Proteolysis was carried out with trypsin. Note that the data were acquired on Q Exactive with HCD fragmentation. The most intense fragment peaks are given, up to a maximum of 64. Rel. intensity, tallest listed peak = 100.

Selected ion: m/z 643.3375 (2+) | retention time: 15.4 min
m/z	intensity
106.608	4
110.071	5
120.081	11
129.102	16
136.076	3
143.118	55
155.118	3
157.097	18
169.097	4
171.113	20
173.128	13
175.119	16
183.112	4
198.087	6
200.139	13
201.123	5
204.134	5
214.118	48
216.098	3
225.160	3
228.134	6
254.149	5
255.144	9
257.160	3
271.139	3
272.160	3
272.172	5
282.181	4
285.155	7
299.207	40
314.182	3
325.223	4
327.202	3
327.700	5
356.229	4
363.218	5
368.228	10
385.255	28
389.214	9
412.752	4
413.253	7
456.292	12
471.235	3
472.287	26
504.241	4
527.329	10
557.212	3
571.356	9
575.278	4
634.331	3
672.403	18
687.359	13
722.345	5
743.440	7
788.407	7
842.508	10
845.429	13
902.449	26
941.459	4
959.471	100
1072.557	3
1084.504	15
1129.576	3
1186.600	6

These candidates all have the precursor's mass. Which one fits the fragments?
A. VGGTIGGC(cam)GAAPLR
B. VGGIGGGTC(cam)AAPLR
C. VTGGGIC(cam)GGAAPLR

Answer: B (VGGIGGGTC(cam)AAPLR). Matched b and y fragment ions: 9 for A, 15 for B and 6 for C.

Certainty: confident, 98%
Peak assignments: y10+ = 959.471, GI-CO internal = 143.118, b3+ = 214.118, a4+ = 299.207, y3+ = 385.255, y9+ = 902.449, GI internal = 171.113, b2+ = 157.097, y1+ = 175.119, a2+ = 129.102, y8+ = 845.429, y6+ = 687.359, y4+ = 456.292, y5+ = 527.329, y3-NH3+ = 368.228, y7+ = 788.407, GGIG internal = 285.155, GGI internal = 228.134, y13+ = 1186.600, GGT-H2O internal = 198.087, AP internal = 169.097, y10-H2O+ = 941.459, APL internal = 282.181, y12+ = 1129.576, y10-H2O++ = 471.235, GGT internal = 216.098, y11+ = 1072.557, b4+ = 327.202, precursor-H2O++ = 634.331